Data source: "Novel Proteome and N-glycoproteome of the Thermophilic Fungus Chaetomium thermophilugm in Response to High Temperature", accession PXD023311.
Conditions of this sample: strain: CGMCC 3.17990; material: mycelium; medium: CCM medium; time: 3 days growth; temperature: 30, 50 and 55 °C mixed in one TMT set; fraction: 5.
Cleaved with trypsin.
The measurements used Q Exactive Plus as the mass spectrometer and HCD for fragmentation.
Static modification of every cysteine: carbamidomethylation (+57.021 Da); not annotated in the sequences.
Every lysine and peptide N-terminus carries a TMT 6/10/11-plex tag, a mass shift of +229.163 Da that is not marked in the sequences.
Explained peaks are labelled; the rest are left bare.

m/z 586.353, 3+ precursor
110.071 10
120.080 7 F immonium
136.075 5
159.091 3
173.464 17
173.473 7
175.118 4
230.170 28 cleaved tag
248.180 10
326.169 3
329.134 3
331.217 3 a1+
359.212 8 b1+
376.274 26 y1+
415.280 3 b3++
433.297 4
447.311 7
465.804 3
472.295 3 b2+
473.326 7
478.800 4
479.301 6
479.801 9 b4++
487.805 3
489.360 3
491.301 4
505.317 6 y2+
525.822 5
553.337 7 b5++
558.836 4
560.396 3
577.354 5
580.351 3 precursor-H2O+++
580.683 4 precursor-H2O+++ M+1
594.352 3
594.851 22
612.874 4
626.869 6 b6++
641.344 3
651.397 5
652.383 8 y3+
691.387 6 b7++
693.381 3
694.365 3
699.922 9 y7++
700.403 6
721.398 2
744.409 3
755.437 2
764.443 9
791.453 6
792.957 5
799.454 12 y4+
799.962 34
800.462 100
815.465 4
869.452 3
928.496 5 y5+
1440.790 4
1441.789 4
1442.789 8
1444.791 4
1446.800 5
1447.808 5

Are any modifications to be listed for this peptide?
No, none.

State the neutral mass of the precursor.
From (m/z − 1.00728) × 3 we get 1756.037 Da.

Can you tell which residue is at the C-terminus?
K, lysine.

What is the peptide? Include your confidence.
ELKEFFEK, probability 99%

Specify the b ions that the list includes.
b1, b2, b3, b4, b5, b6 and b7.